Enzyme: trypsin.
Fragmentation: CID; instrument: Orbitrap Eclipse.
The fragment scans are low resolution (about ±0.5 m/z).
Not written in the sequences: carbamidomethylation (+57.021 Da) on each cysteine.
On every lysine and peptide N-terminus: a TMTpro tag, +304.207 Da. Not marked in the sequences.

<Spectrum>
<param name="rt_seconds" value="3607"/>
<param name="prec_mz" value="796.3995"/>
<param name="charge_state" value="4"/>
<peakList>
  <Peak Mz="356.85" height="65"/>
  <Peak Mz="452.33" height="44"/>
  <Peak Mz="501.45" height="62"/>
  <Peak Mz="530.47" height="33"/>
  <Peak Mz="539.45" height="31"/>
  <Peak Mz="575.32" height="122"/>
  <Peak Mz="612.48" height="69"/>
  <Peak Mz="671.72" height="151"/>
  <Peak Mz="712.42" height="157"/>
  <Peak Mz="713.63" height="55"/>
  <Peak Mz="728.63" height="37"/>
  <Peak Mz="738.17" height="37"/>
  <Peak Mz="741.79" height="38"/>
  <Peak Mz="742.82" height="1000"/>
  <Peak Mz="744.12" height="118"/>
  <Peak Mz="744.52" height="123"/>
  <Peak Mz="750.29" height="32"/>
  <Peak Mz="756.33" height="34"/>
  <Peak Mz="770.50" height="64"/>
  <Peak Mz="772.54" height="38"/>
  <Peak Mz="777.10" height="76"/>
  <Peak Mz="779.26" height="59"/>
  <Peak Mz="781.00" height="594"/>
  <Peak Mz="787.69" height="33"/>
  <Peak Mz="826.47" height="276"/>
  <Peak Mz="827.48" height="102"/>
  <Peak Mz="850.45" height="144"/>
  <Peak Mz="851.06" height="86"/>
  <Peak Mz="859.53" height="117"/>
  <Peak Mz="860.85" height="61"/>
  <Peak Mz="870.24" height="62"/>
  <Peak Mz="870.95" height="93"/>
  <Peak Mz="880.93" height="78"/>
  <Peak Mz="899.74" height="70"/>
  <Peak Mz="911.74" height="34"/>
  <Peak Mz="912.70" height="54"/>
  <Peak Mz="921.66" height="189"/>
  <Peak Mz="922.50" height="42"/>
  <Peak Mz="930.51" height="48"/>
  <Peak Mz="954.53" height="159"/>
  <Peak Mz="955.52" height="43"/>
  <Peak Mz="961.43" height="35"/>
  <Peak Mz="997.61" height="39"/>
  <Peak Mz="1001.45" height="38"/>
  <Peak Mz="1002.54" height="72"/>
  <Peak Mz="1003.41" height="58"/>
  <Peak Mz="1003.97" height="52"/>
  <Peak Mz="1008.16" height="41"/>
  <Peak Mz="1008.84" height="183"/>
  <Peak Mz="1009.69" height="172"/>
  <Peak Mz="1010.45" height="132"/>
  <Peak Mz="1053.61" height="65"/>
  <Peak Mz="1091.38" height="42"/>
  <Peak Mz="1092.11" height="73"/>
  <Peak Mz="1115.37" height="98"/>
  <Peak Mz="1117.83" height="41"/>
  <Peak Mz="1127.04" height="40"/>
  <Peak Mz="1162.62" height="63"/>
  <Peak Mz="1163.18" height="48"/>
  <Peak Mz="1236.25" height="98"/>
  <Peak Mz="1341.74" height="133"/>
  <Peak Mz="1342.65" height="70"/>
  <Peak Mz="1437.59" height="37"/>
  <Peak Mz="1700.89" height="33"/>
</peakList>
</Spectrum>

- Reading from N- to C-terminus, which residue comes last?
  R, that is, arginine.

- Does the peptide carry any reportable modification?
  Modifications to report: none.

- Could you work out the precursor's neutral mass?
  The neutral mass is 3181.569 Da, from (m/z − 1.00728) × 4.

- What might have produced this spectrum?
  FCVDQPKPCTPGGEAAFHGNTQR
Certainty: 99%

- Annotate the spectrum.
  575.32 [y_5], 712.42 [y_6], 859.53 [y_7], 930.51 [y_8], 1001.45 [y_9], 1341.74 [y_13], 671.72 [y_13^2], 850.45 [y_16^2], 1115.37 [y_18^2], 744.12 [y_18^3], 452.33 [b_1], 612.48 [b_2], 826.47 [b_4], 954.53 [b_5], 742.82 [b_7^2], 870.95 [b_9^2], 921.66 [b_10^2], 1127.04 [b_15^2], 1162.62 [b_16^2], 1236.25 [b_17^2], 827.48 [b_4 M+1], 955.52 [b_5 M+1], 1342.65 [y_13 M+1]

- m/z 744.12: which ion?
  m/z 744.12 is due to y_18^3, that is, the last 18 residues (PKPCTPGGEAAFHGNTQR), charge 3+.

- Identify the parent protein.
  Glutamate-rich protein 5 (Erich5, Q8K0S2), residues 35 to 57.